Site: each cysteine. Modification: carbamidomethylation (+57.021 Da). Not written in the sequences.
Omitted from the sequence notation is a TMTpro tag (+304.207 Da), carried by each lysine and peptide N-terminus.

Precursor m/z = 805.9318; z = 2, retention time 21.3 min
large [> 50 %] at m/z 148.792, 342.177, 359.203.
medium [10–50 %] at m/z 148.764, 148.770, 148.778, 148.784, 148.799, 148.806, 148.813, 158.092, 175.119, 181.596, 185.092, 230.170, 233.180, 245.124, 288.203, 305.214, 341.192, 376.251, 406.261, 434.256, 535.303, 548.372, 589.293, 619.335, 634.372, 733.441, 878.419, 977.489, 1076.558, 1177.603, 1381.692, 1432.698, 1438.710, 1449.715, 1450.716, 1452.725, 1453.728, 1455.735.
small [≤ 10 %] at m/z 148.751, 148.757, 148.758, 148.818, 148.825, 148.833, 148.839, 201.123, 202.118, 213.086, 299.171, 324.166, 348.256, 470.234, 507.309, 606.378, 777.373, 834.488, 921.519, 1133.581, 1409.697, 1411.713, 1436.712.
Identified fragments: 175.119 y1, 359.203 y3, 589.293 y5, 777.373 y7, 878.419 y8, 977.489 y9, 1076.558 y10, 1177.603 y11, 434.256 b1, 535.303 b2, 634.372 b3, 733.441 b4, 834.488 b5, 921.519 b6, 158.092 y1-NH3, 245.124 y2-NH3, 341.192 y3-H2O, 342.177 y3-NH3, 470.234 y4-H2O, 406.261 a1, 507.309 a2, 606.378 a3, 185.092 int PS, 201.123 int TV, 305.214 tag ion
Candidate: ETVVTSTTEPSR
How sure: 99%
Other contenders: nothing close
Modifications: only the fixed ones | Formula: C61[13C]7H116N16[15N]2O26 | Monoisotopic mass: 1609.8484 Da | Mass error: +0.4 ppm | Bond coverage: 9 of 11 | From protein: Glucosidase 2 subunit beta (Prkcsh, O08795) | Location: 481-492 | Organism: Mus musculus | Neutral mass: 1609.849 Da | Order not shown by the fragments: T8-E9, P10-S11

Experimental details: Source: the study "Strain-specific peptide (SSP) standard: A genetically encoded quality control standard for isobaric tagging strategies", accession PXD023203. This one is from Mus musculus. Sample conditions: material: liver; mixed channels: liver from 8 mouse strains (129S1/SvImJ, A/J, C57BL/6J, CAST/EiJ, NOD/ShiLtJ, NZO/HlLtJ, PWK/PhJ, WSB/EiJ). Digested with trypsin. Instrument: Orbitrap Eclipse (fragmentation by HCD).